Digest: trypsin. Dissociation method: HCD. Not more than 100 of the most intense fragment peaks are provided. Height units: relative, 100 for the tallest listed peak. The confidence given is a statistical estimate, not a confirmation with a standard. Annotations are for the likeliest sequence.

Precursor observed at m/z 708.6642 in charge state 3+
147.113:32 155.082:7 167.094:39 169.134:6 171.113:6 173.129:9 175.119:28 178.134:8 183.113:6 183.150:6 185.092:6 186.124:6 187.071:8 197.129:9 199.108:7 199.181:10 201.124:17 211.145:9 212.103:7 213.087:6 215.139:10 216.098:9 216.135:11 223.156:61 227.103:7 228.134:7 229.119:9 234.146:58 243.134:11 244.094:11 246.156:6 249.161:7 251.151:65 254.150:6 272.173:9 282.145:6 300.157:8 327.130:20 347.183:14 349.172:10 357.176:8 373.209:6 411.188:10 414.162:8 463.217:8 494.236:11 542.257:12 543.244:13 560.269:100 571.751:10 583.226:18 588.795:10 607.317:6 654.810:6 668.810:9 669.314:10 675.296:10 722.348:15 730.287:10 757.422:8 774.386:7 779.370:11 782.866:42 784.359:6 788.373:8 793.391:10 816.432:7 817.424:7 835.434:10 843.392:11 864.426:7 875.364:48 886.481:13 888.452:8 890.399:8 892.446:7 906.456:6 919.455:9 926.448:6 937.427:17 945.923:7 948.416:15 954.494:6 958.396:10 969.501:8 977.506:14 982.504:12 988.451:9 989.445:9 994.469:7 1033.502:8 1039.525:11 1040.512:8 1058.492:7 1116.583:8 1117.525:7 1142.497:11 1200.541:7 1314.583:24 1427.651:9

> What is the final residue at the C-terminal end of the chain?
K, that is, lysine.

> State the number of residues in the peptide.
Peptide length = 17 residues.

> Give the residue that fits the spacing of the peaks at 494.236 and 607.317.
The two peaks differ by 113.081; this matches leucine or isoleucine (L/I), residue mass 113.084.

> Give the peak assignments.
147.113 is y1 +K, 234.146 is y2 +S, 349.172 is y3 +D, 463.217 is y4 +N, 560.269 is y5 +P, 675.296 is y6 +D, 948.416 is y8 +C[Carbamidomethyl]I, 1142.497 is y9 +H[Carbamidomethyl], 571.751 is y9++, 937.427 is y15++, 251.151 is b2 +HL, 494.236 is b4 +NE, 607.317 is b5 +I, 722.348 is b6 +D, 835.434 is b7 +L, 982.504 is b8 +F, 588.795 is b9++ +H[Carbamidomethyl], 668.810 is b10++ +C[Carbamidomethyl], 782.866 is b12++ +ID, 945.923 is b15++ +PND, 989.445 is b16++ +S, 216.135 is y2-H2O, 542.257 is y5-H2O, 543.244 is y5-NH3, 347.183 is b3-H2O, 817.424 is b7-H2O, 223.156 is a2, 185.092 is DP-CO internal, 201.124 is ID-CO internal, 212.103 is PN internal, 213.087 is DP internal, 215.139 is EI-CO internal, 216.098 is NE-CO internal, 228.134 is LN internal, 229.119 is ID internal, 243.134 is EI internal, 244.094 is NE internal, 327.130 is DPN internal, 357.176 is LNE internal, 414.162 is PNDS internal, 669.314 is b10++ isotope

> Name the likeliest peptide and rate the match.
HLNEIDLFH[Carbamidomethyl]C[Carbamidomethyl]IDPNDSK, highly likely

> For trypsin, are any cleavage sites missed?
None.